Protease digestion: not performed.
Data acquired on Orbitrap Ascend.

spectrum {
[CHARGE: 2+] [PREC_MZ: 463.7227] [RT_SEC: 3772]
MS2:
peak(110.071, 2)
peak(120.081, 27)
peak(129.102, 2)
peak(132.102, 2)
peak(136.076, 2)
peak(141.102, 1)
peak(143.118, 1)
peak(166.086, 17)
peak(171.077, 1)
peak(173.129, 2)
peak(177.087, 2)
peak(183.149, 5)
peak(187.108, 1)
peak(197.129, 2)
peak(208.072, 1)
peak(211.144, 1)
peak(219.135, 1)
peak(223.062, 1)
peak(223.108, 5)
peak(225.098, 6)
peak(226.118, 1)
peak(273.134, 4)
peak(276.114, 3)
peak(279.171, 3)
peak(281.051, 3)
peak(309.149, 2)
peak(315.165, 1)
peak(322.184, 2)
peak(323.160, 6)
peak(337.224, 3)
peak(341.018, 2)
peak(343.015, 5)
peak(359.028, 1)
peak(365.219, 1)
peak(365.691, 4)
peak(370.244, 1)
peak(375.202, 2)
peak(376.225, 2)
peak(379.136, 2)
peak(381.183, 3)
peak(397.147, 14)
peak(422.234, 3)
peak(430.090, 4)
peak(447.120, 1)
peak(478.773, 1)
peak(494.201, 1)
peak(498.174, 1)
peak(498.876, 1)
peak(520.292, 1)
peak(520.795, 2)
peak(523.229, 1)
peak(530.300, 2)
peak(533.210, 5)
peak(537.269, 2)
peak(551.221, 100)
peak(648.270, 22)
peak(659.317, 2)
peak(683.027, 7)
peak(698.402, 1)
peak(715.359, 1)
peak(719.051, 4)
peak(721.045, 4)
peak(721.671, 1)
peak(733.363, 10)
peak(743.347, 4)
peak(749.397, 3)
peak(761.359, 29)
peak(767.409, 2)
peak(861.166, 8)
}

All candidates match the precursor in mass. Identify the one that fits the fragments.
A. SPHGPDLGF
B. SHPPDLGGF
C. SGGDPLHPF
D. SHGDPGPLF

D, sequence SHGDPGPLF. Compare the matched b and y ions: 4 for A, 5 for B, 3 for C and 12 for D.

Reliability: 99%
Peak annotations: {"b6": 551.22, "b8": 761.36, "imm F": 120.08, "b7": 648.27, "y1": 166.09, "b4": 397.15, "a8": 733.36, "b2": 225.10, "internal PL-28": 183.15, "b6-18": 533.21, "b8-18": 743.35, "b6^2": 276.11, "y2": 279.17, "b8^2": 381.18, "y5": 530.30, "imm H": 110.07, "b4-18": 379.14, "y3": 376.23, "internal PGPL": 365.22, "a6": 523.23, "b5": 494.20, "internal PL": 211.14}